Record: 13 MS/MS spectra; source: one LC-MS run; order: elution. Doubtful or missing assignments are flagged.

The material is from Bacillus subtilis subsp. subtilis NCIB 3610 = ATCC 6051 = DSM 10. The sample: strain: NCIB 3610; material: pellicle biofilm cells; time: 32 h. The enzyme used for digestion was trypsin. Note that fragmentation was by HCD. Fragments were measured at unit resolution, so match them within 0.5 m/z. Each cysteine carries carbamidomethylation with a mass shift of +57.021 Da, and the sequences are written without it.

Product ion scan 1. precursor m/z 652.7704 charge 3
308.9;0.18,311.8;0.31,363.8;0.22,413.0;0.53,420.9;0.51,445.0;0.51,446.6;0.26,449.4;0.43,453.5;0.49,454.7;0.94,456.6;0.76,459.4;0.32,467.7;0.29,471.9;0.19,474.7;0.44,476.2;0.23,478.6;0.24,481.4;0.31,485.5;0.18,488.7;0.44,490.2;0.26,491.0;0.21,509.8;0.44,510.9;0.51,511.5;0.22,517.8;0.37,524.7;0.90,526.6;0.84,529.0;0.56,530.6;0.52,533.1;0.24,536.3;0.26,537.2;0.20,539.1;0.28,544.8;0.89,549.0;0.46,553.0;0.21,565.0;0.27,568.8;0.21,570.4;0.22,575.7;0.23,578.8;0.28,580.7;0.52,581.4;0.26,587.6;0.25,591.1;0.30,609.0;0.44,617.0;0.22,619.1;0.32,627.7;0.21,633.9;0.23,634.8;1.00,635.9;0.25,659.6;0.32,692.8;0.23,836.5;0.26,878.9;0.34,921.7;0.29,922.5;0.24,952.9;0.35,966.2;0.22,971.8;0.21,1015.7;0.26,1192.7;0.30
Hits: no confident match
Observed mass: 1955.289 Da

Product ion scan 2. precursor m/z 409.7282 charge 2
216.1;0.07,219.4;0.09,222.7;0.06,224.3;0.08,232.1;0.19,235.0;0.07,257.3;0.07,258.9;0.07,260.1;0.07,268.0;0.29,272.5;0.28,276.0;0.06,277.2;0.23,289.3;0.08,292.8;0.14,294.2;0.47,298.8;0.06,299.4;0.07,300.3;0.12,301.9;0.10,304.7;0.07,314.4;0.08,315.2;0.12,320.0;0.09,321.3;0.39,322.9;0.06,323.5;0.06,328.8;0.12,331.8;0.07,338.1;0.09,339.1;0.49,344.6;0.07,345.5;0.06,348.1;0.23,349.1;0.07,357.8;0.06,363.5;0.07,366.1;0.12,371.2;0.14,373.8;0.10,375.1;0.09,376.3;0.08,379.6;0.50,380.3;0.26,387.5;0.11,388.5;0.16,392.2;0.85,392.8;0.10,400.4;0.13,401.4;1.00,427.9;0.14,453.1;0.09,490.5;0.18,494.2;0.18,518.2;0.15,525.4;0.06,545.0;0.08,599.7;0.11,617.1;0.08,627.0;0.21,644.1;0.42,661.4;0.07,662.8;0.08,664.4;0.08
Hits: no reliable match
Observed mass: 817.442 Da

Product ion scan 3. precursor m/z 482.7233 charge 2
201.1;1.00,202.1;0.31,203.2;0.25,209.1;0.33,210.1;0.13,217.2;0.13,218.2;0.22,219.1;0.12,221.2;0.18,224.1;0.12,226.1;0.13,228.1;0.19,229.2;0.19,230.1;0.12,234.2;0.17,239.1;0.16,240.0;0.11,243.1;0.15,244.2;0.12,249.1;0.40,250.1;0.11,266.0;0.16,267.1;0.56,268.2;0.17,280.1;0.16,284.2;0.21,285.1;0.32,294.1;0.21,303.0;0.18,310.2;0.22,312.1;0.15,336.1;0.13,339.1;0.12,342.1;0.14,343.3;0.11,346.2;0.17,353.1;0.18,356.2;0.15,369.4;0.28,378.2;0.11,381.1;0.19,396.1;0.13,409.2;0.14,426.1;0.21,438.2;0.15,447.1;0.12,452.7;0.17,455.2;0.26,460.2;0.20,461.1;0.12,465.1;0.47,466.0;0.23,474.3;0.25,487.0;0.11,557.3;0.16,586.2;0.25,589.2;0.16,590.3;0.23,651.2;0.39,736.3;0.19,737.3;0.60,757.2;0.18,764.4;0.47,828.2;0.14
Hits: unknown
Observed mass: 963.432 Da

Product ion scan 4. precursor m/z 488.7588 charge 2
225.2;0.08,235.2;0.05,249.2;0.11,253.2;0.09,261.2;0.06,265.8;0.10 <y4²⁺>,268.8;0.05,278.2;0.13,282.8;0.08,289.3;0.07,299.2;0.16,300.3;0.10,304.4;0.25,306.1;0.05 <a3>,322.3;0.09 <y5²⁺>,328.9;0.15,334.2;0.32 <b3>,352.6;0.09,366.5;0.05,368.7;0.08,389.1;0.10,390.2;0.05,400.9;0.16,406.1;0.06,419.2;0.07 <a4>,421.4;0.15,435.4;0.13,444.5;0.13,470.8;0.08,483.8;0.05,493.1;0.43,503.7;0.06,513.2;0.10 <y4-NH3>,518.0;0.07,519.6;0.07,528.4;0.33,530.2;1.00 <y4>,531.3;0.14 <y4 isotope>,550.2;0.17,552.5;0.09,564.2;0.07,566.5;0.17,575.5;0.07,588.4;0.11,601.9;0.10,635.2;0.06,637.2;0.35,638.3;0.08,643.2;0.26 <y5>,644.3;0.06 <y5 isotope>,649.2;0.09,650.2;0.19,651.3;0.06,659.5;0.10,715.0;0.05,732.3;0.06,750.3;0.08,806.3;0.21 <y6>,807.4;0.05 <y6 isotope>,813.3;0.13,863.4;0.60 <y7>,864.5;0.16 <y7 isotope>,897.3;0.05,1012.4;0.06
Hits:
1) IGYLPEER | more likely than not
Observed mass: 975.503 Da

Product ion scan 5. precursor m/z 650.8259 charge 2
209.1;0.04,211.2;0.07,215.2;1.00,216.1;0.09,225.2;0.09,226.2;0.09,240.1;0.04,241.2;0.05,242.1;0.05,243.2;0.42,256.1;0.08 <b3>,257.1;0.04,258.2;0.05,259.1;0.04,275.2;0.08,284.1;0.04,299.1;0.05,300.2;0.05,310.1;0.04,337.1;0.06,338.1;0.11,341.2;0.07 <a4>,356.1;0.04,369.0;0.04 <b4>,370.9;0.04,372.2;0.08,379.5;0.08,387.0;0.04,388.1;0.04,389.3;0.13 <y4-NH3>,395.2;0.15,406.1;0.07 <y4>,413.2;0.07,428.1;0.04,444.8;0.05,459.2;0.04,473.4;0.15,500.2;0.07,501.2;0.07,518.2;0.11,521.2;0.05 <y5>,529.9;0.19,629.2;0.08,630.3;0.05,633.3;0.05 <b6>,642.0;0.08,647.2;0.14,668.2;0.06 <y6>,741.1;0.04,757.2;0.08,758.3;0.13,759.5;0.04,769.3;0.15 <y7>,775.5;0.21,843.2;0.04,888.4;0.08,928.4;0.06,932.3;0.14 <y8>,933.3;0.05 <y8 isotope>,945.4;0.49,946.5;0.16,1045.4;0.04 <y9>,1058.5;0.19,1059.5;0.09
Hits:
1) TGPLYTFDTASK | highly likely
Molecular formula: C59H89N13O20
Calculated mass: 1299.6347 Da
Matched intensity: 14%
Cleavages seen: 6 of 11
Source protein: Uncharacterized lipoprotein YqgU (yqgU, P54498)
Observed mass: 1299.637 Da

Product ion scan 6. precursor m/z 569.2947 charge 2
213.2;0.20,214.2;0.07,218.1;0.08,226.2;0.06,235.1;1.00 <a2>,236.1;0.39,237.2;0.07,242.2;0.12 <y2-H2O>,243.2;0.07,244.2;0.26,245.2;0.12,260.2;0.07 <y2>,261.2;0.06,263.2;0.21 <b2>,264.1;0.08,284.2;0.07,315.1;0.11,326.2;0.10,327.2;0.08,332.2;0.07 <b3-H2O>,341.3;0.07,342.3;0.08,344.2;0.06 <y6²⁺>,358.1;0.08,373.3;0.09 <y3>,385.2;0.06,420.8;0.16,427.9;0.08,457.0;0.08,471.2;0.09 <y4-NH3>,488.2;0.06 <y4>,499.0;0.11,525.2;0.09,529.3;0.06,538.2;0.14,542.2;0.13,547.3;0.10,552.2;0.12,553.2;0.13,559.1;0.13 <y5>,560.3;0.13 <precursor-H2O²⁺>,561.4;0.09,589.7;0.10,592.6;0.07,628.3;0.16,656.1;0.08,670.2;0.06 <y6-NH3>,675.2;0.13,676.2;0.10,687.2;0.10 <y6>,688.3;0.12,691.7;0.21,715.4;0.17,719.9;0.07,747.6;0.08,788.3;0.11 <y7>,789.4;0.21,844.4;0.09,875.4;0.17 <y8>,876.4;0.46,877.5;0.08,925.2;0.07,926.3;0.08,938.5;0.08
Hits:
1) DFSTQADILK | almost certain
Molecular formula: C50H80N12O18
Calculated mass: 1136.5714 Da
Matched intensity: 30%
Cleavages seen: 7 of 9
Source protein: SPbeta prophage-derived uncharacterized protein YopQ (yopQ, O34448)
Observed mass: 1136.575 Da

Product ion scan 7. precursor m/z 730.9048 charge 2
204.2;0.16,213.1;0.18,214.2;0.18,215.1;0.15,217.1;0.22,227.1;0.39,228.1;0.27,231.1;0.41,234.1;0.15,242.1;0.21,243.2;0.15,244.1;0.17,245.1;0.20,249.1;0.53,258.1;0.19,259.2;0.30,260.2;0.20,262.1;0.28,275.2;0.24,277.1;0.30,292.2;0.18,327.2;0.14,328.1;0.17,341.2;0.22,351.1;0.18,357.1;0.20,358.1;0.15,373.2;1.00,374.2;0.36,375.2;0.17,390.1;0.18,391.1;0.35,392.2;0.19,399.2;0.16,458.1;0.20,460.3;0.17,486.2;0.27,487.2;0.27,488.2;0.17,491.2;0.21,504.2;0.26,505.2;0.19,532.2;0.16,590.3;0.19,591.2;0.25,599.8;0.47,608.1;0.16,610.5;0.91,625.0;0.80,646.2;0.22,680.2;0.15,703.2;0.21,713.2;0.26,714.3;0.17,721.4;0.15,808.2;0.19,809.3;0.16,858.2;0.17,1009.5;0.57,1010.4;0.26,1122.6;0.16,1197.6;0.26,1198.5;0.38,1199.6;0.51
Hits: unassigned
Observed mass: 1459.795 Da

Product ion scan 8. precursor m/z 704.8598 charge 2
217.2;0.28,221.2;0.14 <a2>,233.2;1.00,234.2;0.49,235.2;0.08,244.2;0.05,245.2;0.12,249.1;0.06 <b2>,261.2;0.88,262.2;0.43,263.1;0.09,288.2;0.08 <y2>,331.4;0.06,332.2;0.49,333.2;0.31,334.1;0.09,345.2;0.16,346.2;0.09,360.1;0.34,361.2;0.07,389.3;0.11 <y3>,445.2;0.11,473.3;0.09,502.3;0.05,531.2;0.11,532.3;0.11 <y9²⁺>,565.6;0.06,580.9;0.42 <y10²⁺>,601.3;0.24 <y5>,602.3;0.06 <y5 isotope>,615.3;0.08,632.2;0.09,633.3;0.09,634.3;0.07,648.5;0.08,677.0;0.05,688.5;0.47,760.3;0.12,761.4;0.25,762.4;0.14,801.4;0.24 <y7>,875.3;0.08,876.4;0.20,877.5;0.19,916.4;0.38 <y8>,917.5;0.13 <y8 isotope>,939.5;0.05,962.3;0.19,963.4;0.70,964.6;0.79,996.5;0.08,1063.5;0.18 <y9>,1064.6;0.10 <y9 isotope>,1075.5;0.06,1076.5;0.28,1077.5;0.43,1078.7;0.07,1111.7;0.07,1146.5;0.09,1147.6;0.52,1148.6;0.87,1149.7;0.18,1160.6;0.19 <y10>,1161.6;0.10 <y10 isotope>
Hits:
1) FTPFDISPDTLR | highly likely
Molecular formula: C65H97N15O20
Calculated mass: 1407.7034 Da
Matched intensity: 18%
Cleavages seen: 7 of 11
Source protein: Endospore coat-associated protein YheC (yheC, O07544)
Observed mass: 1407.705 Da

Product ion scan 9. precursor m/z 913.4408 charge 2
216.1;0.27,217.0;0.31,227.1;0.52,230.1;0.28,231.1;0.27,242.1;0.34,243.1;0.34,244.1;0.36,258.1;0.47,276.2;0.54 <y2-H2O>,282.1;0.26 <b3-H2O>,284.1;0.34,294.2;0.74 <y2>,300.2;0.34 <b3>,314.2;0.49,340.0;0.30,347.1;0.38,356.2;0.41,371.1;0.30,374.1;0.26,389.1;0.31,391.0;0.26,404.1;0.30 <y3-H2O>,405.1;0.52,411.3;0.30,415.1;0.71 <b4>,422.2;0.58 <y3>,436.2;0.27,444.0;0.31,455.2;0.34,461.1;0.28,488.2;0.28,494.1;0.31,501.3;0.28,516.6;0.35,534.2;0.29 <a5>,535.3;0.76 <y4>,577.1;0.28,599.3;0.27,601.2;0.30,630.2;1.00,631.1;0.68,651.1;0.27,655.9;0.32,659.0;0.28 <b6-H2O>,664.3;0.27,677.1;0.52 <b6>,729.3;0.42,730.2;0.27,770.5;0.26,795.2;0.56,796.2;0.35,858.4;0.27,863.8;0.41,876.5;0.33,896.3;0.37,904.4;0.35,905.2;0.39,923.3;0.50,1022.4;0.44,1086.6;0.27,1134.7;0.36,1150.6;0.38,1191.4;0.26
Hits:
1) TPTDFDQVQMQIQFK | more likely than not
Observed mass: 1824.867 Da

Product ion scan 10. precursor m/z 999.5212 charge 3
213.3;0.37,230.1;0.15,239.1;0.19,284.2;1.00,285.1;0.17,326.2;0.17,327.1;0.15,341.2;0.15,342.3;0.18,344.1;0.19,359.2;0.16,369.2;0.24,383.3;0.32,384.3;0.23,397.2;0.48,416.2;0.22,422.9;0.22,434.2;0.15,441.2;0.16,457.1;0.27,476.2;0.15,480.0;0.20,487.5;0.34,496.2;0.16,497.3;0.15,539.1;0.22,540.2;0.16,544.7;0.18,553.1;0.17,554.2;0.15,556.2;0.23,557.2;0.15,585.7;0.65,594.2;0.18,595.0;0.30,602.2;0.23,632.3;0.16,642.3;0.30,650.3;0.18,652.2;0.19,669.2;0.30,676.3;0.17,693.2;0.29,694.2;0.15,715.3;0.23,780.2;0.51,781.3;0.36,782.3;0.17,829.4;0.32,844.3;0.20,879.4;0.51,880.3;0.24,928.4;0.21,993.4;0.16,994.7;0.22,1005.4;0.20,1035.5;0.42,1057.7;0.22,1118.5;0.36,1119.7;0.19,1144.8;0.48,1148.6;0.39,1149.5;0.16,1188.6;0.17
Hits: unidentified
Observed mass: 2995.542 Da

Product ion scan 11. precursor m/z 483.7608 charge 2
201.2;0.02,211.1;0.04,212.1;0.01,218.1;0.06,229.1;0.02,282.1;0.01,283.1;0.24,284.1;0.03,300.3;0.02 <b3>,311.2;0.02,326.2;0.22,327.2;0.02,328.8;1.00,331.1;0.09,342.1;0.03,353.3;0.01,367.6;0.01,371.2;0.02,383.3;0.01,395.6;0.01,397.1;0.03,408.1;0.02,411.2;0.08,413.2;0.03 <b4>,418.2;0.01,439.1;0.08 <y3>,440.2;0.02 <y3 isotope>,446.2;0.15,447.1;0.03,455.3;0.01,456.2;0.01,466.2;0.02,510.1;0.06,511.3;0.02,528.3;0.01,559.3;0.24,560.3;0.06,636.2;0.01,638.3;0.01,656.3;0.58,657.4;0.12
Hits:
1) IVSIDEYK | about even
Observed mass: 965.507 Da

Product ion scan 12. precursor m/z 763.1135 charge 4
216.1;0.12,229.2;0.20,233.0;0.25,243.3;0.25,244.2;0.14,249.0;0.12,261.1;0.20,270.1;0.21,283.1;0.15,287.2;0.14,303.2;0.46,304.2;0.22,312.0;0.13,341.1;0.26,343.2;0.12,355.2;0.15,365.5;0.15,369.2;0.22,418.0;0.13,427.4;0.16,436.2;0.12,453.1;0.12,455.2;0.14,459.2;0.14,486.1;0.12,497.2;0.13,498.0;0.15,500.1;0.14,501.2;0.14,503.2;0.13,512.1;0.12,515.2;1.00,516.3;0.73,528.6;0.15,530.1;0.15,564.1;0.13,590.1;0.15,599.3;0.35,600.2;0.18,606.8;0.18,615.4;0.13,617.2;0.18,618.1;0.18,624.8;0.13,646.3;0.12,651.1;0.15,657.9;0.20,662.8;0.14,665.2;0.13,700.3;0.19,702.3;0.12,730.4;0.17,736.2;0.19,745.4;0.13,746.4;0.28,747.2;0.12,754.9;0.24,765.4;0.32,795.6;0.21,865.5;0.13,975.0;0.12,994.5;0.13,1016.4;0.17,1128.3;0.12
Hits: no confident match
Observed mass: 3048.425 Da

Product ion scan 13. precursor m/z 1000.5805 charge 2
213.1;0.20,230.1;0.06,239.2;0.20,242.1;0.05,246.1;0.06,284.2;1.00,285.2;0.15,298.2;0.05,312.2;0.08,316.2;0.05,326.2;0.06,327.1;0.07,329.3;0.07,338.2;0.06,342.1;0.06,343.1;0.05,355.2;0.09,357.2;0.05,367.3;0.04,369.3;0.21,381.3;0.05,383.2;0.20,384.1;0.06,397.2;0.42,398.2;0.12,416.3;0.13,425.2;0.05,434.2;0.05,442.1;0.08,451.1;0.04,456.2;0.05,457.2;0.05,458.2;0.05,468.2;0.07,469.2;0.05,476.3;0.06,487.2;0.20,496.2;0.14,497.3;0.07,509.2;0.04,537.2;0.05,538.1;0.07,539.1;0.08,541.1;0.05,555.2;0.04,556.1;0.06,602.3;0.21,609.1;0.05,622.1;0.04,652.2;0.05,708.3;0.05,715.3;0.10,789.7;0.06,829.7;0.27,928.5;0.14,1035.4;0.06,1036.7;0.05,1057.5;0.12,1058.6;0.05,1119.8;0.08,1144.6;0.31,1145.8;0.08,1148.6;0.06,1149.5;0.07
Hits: unassigned
Observed mass: 1999.146 Da